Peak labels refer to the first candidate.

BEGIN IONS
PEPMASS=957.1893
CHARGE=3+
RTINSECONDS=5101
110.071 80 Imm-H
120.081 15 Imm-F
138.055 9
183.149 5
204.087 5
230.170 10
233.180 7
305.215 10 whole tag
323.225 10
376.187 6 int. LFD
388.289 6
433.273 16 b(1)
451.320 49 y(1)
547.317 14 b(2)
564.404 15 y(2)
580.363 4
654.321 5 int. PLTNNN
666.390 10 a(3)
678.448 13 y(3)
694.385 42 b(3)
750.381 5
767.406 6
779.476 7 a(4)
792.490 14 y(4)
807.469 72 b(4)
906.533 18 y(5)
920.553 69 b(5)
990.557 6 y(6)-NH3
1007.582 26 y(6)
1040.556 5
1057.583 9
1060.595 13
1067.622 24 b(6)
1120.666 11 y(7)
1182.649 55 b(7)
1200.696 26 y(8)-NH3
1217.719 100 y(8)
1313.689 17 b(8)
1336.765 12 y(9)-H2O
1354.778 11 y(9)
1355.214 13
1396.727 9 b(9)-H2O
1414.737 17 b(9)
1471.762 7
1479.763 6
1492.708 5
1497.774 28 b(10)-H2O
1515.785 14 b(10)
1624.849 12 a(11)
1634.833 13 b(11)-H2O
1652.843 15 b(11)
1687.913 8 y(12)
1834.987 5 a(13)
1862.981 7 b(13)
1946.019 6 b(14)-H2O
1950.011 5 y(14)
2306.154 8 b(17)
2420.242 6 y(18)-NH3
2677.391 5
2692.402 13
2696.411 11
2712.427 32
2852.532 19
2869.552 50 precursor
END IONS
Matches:
- [TMTpro]-QNFLLFDMTTHPLTNNNIK[TMTpro] [firm, 99%]
Formula: C117[13C]14H207N29[15N]4O36S | Calculated mass: 2868.5453 Da | Precursor error: +0.3 ppm | Matched intensity: 82% | Backbone bonds with an ion: 18 of 18 | Protein match: Golgi phosphoprotein 3 (Golph3, Q9ERE4) | Taxon: Rattus norvegicus | Measured neutral mass: 2868.546 Da

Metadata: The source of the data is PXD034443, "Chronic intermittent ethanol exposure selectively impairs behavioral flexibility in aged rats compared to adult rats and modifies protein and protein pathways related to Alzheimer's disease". The sample under study is from Rattus norvegicus. Recorded for this sample: material: hippocampus; time: aged (70 weeks old at start); tmt mix: ethanol gavage and water gavage rats; fraction: 19. Proteolysis was carried out with trypsin. The mass spectrometer was Q Exactive HF.